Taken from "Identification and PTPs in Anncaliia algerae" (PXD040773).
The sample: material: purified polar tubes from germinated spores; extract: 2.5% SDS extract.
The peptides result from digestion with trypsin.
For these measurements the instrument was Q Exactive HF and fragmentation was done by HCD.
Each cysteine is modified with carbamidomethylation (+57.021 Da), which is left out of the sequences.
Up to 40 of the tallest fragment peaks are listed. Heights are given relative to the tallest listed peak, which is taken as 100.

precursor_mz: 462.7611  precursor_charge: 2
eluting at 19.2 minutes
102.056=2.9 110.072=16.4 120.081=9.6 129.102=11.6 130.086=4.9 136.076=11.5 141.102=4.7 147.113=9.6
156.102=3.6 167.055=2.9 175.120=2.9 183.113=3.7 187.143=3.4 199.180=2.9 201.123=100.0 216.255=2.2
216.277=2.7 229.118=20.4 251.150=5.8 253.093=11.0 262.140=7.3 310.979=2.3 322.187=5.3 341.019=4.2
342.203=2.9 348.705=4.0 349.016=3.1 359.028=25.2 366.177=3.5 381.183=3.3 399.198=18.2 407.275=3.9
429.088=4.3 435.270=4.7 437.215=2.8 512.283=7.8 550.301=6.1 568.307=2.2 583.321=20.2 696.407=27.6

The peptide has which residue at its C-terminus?
Lysine [K].

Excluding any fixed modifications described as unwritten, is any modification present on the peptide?
No, nothing to report.

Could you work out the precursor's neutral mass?
923.508 Da, i.e. (m/z − 1.00728) × 2.

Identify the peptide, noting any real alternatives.
DILALHDK
Confidence: secure, 99%
Other possibilities: none

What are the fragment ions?
Imm-H	110.072
y(1)-18	129.102
y(1)-17	130.086
y(1)	147.113
a(2)	201.123
b(2)	229.118
int LH	251.150
int HD	253.093
y(2)	262.140
int ALH	322.187
b(3)	342.203
y(6)(2+)	348.705
int LHD	366.177
y(3)	399.198
int LALH	435.270
int ALHD	437.215
y(4)	512.283
y(5)	583.321
y(6)	696.407

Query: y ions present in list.
y1, y2, y3, y4, y5 and y6.

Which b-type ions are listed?
b2 and b3.

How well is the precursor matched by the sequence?
Since the calculated m/z is 462.7611, the error works out to 0.0 ppm.